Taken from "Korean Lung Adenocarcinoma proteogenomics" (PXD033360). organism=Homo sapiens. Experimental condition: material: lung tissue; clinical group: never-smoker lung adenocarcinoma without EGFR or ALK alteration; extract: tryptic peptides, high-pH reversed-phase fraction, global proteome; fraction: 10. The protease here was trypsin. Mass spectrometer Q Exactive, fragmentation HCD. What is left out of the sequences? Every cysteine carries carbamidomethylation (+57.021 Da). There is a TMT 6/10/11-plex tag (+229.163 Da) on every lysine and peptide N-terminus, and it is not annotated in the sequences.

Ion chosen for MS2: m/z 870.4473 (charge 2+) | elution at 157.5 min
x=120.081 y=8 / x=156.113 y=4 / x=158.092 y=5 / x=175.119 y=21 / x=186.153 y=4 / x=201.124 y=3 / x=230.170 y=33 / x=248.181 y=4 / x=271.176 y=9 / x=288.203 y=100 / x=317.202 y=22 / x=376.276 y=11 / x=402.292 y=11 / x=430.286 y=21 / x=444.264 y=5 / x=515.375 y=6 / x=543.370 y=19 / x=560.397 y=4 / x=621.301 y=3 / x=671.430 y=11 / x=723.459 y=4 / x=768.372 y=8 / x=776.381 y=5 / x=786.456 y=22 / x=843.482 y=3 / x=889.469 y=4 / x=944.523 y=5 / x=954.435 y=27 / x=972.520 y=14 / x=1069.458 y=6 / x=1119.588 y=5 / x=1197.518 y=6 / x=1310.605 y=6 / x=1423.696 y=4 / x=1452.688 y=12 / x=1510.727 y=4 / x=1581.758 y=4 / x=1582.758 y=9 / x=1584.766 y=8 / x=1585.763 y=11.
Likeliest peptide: SLLQDGEFSMDLR 99%
Mods: only the fixed ones
Calculated monoisotopic mass: 1738.8763 Da
Precursor error: +2.2 ppm
Explained intensity: 82%
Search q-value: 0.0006
Protein: Profilin-1 (PFN1, P07737)
Residues: 77-89
Termini: one end was not made by the enzyme
Residues whose order the peaks leave open: S9-D11
Fragment matches: {"175.119": "y1", "288.203": "y2", "621.301": "y5", "768.372": "y6", "954.435": "y8", "1069.458": "y9", "1197.518": "y10", "1310.605": "y11", "1423.696": "y12", "317.202": "b1", "430.286": "b2", "543.370": "b3", "671.430": "b4", "786.456": "b5", "843.482": "b6", "972.520": "b7", "1119.588": "b8", "1452.688": "b11", "158.092": "y1-17", "271.176": "y2-17", "402.292": "a2", "515.375": "a3", "944.523": "a7", "120.081": "immonium F", "230.170": "intact tag"}